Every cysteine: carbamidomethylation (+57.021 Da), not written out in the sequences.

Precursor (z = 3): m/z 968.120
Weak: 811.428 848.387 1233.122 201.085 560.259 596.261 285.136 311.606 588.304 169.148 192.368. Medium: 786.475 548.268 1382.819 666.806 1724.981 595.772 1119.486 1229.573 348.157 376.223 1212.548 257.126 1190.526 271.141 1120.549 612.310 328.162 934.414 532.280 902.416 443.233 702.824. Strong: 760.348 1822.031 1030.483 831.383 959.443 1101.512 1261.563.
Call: EAFLASEDAGQAAAAAAQQAAGAAPDGDGATK, probability 99%
Chemical formula: C120H188N36O48; Calculated mass: 2901.3377 Da; Bond coverage: 16 of 31; Protein's organism: Mus musculus; Measured neutral mass: 2901.338 Da; Order not fixed by the main ion series: E1-A2, L4-A5, S6-A9, G10-Q11, A14-Q18, P25-D26, G27-D28, G29-K32
Labelled peaks: 201.09 b2, 257.13 QQ internal, 271.14 QAA internal, 328.16 AQQ internal, 348.16 b3, 376.22 y4, 443.23 b4-H2O, 532.28 b5, 548.27 y6, 760.35 y8, 831.38 y9, 848.39 y20-NH3(2+), 902.42 y10, 934.41 b9, 959.44 y11, 1030.48 y12, 1101.51 y13, 1119.49 b11, 1190.53 b12, 1212.55 y14-NH3, 1229.57 y14, 1261.56 b13

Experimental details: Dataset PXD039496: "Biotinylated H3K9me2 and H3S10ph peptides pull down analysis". The origin of the sample is Mus musculus. The sample: strain: EGFP-SSC cell line; material: spermatogonial stem cell lysate; time: 48 h differentiation co-culture; extract: biotin-streptavidin peptide pull-down, on-bead digest. Peptides were generated by digestion with trypsin. The experiment used Orbitrap Fusion Lumos as its mass spectrometer. Fragment m/z values are singly charged equivalents where a charge could be assigned, and as recorded otherwise.